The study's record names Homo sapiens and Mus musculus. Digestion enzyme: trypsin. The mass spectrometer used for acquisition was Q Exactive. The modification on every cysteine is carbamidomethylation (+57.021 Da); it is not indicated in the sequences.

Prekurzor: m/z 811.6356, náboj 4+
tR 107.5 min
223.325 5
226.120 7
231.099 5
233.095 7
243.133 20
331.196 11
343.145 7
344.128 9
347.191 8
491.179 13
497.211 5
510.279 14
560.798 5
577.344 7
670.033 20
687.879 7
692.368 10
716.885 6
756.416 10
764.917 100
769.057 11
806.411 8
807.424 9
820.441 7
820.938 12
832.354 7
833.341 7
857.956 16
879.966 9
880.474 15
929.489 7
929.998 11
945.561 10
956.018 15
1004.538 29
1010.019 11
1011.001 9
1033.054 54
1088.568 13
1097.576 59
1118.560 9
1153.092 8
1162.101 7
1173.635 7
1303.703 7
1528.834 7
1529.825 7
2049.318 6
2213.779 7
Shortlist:
1. MTEEPLMCAYCVTEPGAGSDVAGIKTKAEK (prob. 90%)
Elemental formula: C136H223N35O48S4; Precursor mass error: +5.1 ppm; Protein match: Medium-chain specific acyl-CoA dehydrogenase, mitochondrial (ACADM, P11310); Position in protein: 149-178; Precursor neutral mass: 3242.513 Da; Order not shown by the fragments: M1-T2, P5-M7, C8-C11, T13-E14, P15-G16, G18-V21, A22-K27, A28-K30
Peak annotations: 347.191 y3, 945.561 y9, 1303.703 y13, 687.879 y14++, 1528.834 y16, 764.917 y16++, 510.279 y16+++, 879.966 y18++, 929.489 y19++, 233.095 b2, 491.179 b4, 832.354 b7, 756.416 y16-NH3++, 820.441 y17-H2O++, 820.938 y17-NH3++, 344.128 b3-H2O, 880.474 y18++ iso1, 929.998 y19++ iso1, 1529.825 y16 iso1